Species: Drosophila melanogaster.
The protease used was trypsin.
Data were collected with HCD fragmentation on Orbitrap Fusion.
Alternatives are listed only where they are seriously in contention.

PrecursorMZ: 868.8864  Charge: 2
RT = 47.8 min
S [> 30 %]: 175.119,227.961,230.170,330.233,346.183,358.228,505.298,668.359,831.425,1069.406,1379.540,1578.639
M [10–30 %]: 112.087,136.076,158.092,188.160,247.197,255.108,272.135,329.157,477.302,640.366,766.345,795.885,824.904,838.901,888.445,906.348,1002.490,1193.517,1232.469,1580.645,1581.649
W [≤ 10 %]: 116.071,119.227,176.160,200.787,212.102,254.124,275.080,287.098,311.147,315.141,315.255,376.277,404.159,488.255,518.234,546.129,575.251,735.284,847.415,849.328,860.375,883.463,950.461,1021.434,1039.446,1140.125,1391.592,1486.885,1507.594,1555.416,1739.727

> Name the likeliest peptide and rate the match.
{"[+229.1629]-QFYYGNC[+57.0215]GGN[+0.9840]GNR": "secure"}

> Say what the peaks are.
R-NH3 immonium (112.087); Y immonium (136.076); y1-NH3 (158.092); y1 (175.119); tag ion (230.170); y2-NH3 (272.135); internal NC[+57.0215] (275.080); internal N[+0.9840]GN (287.098); y3-NH3 (329.157); a1 (330.233); y3 (346.183); b1 (358.228); a2 (477.302); b2 (505.298); y5 (518.234); y6 (575.251); a3 (640.366); b3 (668.359); y7 (735.284); b4 (831.425); y8 (849.328); precursor-NH3 2+ (860.375); b5 (888.445); y9 (906.348); b6 (1002.490); y10 (1069.406); y11 (1232.469); y12 (1379.540); b10 (1391.592)